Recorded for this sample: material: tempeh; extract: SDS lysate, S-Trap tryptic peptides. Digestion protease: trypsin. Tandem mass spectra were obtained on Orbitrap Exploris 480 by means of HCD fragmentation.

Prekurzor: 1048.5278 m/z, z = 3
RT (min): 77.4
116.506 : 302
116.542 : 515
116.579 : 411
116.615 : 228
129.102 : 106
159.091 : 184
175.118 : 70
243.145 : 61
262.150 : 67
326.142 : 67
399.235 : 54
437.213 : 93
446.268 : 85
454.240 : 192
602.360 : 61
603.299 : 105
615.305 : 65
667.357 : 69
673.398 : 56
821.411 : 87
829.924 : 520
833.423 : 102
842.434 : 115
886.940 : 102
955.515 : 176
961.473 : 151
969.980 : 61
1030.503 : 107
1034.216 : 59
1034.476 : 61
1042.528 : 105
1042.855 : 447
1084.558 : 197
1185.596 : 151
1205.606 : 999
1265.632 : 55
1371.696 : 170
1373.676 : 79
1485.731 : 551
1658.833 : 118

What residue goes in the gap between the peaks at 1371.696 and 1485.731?
A residue mass of 114.043, that of asparagine (N), matches the observed gap of 114.035.

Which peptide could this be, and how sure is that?
1. RIESEGGLIETWNPNNKPFQC[Carbamidomethyl]AGVALSR, near certain

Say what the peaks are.
- 175.118: y1+
- 262.150: y2+
- 446.268: y4+
- 602.360: y6+
- 673.398: y7+
- 833.423: y8+
- 961.473: y9+
- 1205.606: y11+
- 603.299: y11++
- 667.357: y12++
- 1658.833: y15+
- 829.924: y15++
- 886.940: y16++
- 1030.503: y18++
- 399.235: b3+
- 615.305: b5+
- 842.434: b8+
- 955.515: b9+
- 1084.558: b10+
- 1185.596: b11+
- 1371.696: b12+
- 1485.731: b13+
- 969.980: b17++
- 821.411: y15-NH3++
- 1042.528: precursor-H2O+++
- 1042.855: precursor-NH3+++
- 243.145: NK internal
- 326.142: NPN internal
- 454.240: PNNK internal
- 159.091: W immonium

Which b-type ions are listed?
b3, b5, b8, b9, b10, b11, b12, b13 and b17.

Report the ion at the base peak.
The m/z 1205.606 peak is y11+, meaning the last 11 residues (PFQCAGVALSR), charge 1+.